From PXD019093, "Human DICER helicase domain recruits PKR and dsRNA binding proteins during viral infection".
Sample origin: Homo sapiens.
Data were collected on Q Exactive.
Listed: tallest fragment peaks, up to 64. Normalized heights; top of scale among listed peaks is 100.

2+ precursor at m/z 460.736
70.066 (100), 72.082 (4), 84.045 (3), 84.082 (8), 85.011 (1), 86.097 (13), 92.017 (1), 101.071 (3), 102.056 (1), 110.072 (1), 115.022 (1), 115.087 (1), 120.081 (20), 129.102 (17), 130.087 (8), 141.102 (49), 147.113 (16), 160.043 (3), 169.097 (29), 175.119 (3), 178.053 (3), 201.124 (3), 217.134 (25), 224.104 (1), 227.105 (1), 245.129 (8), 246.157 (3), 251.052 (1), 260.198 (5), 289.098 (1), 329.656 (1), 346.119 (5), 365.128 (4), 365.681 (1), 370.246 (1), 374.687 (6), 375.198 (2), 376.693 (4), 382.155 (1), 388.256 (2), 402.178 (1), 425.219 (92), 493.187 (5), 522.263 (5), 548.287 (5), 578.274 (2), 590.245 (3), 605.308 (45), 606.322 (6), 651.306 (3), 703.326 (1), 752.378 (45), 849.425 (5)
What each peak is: 70.066 -> Imm-P, 425.219 -> y7++, 141.102 -> a2, 752.378 -> y6, 605.308 -> y5, 169.097 -> b2, 217.134 -> PF-CO internal, 120.081 -> Imm-F, 129.102 -> y1-H2O, 147.113 -> y1, 86.097 -> Imm-L/I, 130.087 -> y1-NH3, 84.082 -> Imm-K-NH3, 245.129 -> PF internal, 606.322 -> y5 M+1, 849.425 -> y7, 493.187 -> FGC[+57.0215]Q internal, 260.198 -> y2, 548.287 -> y4, 346.119 -> GC[+57.0215]Q internal, 365.128 -> FGC[+57.0215] internal, 376.693 -> y6++, 84.045 -> Imm-Q-NH3, 590.245 -> PFGC[+57.0215]Q internal, 101.071 -> Imm-Q, 388.256 -> y3, 289.098 -> C[+57.0215]Q internal, 370.246 -> y3-H2O, 402.178 -> C[+57.0215]QI internal, 703.326 -> PFGC[+57.0215]QI internal
Candidate: APFGC[+57.0215]QIK (0.99)
Formula: C41H65N11O11S
Bond coverage: 7 of 7
Order not fixed by the main ion series: none